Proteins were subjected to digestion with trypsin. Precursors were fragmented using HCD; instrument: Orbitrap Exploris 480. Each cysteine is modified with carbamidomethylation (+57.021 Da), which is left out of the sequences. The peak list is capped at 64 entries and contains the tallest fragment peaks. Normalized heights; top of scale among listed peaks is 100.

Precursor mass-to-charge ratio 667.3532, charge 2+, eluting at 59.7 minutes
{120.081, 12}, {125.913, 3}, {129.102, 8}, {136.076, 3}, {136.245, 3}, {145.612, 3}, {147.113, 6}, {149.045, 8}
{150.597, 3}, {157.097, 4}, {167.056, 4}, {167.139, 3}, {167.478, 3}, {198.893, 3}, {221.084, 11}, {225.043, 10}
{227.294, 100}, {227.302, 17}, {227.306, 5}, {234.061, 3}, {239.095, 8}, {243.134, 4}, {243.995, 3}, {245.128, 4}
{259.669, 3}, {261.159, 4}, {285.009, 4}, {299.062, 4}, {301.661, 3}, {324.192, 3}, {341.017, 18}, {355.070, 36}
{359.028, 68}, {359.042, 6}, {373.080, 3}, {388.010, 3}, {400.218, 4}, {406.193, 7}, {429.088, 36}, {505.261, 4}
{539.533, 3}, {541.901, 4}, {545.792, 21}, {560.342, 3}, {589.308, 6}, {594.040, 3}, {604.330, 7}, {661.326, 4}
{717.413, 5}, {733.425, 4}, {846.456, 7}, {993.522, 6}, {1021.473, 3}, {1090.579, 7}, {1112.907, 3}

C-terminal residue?
Lysine, symbol K.

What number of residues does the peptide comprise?
13 residues long.

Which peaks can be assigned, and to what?
147.113 = y1+, 406.193 = y4+, 505.261 = y5+, 604.330 = y6+, 717.413 = y7+, 846.456 = y8+, 993.522 = y9+, 1090.579 = y10+, 545.792 = y10++, 589.308 = y11++, 157.097 = b2+, 129.102 = a2+, 120.081 = imm F

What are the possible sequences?
1) VGSPFELVVSGN(+0.98)K (very likely)

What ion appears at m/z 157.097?
The identity of the m/z 157.097 peak is b2+: the first 2 residues (VG), charge 1+.

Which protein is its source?
CD109 antigen (CD109, Q6YHK3), residues 479 to 491.

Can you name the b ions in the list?
b2.